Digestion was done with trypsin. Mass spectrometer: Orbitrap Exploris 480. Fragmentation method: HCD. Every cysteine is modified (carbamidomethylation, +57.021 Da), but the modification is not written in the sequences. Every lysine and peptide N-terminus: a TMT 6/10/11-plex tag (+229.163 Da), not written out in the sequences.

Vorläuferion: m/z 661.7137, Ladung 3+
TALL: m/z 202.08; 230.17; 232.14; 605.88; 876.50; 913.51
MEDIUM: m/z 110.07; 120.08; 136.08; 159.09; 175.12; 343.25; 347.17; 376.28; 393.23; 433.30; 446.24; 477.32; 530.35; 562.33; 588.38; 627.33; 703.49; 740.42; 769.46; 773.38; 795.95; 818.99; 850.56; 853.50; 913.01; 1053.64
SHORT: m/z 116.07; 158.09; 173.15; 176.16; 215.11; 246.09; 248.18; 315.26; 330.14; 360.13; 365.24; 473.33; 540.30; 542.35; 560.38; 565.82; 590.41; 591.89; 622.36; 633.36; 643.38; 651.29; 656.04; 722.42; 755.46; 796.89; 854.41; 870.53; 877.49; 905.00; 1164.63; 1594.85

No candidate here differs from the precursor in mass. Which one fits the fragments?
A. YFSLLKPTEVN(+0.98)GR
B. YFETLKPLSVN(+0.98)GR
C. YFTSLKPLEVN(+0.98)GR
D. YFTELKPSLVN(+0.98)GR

A, peptide YFSLLKPTEVN(+0.98)GR. Matching the b and y ions to the spectrum gives 18 for A, 12 for B, 12 for C and 12 for D.

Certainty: 0.99
Interpreted peaks: Imm-F 120.08; Imm-Y 136.08; y1-NH3 158.09; y1 175.12; y2-NH3 215.11; whole tag 230.17; y2 232.14; y3-NH3 330.14; y3 347.17; a1 365.24; b1 393.23; y4 446.24; b2 540.30; y8^2+ 565.82; b6^2+ 605.88; y9^2+ 622.36; b3 627.33; precursor-NH3^3+ 656.04; y11^2+ 722.42; b4 740.42; b9^2+ 769.46; y7 773.38; y12^2+ 795.95; b10^2+ 818.99; b5 853.50; b11^2+ 876.50